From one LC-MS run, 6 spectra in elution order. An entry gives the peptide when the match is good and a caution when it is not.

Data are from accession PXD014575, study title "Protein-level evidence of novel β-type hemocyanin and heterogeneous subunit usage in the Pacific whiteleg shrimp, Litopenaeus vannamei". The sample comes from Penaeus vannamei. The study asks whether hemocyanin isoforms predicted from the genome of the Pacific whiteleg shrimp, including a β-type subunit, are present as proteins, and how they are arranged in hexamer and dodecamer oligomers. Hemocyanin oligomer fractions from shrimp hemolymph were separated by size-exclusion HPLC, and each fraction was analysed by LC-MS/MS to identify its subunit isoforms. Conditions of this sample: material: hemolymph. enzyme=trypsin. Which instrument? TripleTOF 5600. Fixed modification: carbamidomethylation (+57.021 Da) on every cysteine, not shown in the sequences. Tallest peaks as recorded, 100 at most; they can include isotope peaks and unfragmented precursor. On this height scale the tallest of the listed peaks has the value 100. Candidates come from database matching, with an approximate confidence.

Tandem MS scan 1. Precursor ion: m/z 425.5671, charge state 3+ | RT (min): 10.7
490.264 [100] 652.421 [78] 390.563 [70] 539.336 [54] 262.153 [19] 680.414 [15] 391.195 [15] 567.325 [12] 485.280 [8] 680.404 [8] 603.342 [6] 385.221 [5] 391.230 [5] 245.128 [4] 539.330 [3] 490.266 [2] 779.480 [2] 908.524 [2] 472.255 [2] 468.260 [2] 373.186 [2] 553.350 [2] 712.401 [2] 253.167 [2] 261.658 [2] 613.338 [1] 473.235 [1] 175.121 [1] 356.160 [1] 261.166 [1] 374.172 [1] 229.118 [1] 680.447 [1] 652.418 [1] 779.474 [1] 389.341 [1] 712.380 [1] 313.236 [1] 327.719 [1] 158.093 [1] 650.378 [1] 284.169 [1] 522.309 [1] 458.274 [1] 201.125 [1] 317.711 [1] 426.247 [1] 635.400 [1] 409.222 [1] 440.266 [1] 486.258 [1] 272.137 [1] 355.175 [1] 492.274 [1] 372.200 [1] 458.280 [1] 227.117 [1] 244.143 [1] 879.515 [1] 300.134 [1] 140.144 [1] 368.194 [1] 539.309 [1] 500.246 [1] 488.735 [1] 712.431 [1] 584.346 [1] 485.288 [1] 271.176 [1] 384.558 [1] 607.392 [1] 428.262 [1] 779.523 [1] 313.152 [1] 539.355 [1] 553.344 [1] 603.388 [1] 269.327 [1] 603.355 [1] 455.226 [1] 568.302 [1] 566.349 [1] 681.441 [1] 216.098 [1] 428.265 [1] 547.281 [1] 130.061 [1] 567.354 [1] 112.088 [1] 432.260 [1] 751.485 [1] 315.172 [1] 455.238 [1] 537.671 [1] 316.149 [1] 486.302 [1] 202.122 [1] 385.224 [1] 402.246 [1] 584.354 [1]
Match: unidentified

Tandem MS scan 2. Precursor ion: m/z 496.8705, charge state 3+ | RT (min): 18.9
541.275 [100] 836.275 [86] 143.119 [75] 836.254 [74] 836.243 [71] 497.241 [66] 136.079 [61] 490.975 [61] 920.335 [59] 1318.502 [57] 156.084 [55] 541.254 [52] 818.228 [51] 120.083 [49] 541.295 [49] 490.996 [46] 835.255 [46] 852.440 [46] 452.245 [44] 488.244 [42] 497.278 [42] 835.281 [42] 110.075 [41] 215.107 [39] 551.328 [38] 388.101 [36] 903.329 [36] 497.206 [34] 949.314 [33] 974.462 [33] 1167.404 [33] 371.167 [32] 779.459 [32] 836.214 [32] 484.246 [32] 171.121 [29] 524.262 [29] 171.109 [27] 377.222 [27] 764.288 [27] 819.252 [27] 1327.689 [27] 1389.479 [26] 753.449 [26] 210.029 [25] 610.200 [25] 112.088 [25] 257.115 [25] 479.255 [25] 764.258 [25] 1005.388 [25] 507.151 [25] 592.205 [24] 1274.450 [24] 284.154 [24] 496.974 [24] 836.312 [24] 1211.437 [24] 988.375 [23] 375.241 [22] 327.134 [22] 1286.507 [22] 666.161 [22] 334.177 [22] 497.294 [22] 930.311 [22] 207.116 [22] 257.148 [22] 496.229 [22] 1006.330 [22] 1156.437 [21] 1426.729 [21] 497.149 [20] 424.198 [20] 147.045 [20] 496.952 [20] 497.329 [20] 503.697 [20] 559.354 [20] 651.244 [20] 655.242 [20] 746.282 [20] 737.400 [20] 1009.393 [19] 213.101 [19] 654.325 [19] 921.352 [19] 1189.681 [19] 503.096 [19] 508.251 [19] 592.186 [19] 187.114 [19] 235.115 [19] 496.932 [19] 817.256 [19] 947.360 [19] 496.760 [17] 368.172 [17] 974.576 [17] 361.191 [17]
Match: no peptide assigned

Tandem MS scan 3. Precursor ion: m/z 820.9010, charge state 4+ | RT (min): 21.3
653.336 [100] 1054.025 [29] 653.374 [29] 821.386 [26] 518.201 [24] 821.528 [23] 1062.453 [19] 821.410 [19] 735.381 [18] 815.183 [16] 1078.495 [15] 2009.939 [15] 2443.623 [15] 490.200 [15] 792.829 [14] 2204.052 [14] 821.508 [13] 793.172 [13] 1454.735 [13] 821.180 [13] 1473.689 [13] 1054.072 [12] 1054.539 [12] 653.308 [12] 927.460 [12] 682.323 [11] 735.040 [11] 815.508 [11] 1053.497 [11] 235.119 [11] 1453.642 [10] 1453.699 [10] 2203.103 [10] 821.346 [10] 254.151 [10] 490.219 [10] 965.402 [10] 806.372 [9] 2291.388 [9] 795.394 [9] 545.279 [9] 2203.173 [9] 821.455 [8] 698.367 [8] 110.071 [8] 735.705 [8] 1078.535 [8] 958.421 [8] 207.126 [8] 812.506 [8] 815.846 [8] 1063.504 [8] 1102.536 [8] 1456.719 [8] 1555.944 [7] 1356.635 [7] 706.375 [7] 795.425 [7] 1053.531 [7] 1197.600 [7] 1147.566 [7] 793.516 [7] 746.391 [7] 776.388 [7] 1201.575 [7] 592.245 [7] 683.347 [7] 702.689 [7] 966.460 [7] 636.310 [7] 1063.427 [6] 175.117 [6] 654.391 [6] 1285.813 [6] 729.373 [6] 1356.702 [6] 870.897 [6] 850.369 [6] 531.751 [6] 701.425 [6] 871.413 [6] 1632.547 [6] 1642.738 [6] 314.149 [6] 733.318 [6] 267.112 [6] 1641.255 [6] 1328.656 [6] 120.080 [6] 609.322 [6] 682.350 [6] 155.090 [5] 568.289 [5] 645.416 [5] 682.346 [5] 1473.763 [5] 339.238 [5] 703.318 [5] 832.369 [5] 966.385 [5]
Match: [-17.0265]-QGDPHGKFDLPPGVLEHFETATRDPSFFR
ID confidence: fairly high
Molecular formula: C150H214N40O44; Mass error: +0.3 ppm
Identified fragments: {"110.071": "immonium H", "120.080": "immonium F", "175.117": "y1+", "254.151": "int(PGV)", "518.201": "b5+", "636.310": "y5-NH3+", "653.336": "y5+", "702.689": "y18+++", "703.318": "b7+", "735.040": "y19+++", "735.381": "y19+++ isotope", "832.369": "b8-H2O+", "850.369": "b8+", "965.402": "b9+", "1053.531": "y18++", "1078.495": "b10+", "1078.535": "y9-H2O+", "1197.600": "y10+", "1473.689": "y12+", "2203.103": "y19+"}

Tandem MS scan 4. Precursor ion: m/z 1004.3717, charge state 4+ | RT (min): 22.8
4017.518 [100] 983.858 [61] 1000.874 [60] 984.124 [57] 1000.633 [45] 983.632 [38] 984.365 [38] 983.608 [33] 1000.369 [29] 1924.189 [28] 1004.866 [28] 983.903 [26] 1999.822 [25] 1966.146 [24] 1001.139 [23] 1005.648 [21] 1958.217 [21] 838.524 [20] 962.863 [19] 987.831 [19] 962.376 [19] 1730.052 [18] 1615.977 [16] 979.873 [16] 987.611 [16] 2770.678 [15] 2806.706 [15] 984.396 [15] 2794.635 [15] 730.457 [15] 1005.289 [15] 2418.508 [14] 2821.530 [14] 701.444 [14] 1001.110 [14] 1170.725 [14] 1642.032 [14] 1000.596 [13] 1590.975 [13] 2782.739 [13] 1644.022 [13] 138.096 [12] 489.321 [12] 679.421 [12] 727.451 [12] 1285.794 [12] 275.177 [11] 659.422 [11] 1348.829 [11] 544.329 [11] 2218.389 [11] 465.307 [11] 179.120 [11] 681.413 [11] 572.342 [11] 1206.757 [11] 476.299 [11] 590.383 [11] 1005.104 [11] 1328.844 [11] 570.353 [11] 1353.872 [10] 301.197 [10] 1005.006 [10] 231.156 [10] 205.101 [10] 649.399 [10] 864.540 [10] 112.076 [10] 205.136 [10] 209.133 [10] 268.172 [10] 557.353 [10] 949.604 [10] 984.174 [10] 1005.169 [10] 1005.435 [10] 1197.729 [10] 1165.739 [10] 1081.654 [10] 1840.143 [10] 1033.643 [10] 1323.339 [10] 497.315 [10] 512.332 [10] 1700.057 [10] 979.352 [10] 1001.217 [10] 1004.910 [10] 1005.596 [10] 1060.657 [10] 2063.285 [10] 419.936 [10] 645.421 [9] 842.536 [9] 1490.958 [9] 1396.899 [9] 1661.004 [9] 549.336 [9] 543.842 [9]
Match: unassigned

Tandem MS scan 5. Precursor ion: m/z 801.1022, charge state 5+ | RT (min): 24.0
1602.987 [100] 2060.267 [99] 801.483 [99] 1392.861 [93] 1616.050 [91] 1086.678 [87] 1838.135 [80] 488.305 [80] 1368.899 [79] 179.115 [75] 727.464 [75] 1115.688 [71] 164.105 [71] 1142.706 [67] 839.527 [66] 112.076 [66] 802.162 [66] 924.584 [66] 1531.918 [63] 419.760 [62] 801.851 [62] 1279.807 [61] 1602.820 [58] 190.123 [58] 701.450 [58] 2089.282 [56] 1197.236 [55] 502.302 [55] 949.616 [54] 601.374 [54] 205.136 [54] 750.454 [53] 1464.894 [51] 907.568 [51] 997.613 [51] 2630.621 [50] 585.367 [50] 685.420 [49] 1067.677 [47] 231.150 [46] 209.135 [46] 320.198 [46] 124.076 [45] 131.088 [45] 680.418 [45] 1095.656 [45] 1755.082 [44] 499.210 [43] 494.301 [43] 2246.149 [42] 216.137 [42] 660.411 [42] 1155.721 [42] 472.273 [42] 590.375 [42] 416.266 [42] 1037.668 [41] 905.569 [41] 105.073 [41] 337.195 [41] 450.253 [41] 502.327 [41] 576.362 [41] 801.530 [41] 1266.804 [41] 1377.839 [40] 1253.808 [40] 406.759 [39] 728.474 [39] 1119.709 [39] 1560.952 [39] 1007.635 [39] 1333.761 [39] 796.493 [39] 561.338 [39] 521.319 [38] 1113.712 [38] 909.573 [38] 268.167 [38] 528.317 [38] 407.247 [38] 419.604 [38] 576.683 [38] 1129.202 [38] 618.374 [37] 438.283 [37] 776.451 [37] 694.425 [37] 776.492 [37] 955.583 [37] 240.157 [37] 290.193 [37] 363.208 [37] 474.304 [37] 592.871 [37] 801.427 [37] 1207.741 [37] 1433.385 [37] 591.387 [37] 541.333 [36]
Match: not identified

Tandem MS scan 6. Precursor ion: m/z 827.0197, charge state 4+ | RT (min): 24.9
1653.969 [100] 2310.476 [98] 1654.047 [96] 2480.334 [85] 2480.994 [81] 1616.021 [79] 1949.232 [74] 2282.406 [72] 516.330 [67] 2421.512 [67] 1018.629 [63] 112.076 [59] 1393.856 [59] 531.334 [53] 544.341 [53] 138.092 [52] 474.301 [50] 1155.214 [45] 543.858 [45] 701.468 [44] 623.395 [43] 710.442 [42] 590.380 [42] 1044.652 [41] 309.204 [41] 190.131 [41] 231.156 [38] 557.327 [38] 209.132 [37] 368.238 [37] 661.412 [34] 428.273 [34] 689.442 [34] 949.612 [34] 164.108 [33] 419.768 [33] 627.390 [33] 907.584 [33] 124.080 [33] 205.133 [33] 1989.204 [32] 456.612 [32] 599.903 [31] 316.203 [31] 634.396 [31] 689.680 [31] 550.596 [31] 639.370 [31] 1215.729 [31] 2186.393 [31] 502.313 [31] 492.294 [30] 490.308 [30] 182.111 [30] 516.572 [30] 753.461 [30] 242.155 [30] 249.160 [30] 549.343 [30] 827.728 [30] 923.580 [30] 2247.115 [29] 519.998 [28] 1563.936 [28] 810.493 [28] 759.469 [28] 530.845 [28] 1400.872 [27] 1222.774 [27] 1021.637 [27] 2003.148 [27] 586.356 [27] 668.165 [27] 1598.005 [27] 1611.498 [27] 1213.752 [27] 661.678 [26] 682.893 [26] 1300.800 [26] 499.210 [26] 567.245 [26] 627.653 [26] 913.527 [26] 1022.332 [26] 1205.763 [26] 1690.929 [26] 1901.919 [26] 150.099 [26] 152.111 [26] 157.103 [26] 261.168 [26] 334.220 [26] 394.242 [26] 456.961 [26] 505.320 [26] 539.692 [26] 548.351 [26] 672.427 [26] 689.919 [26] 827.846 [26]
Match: unknown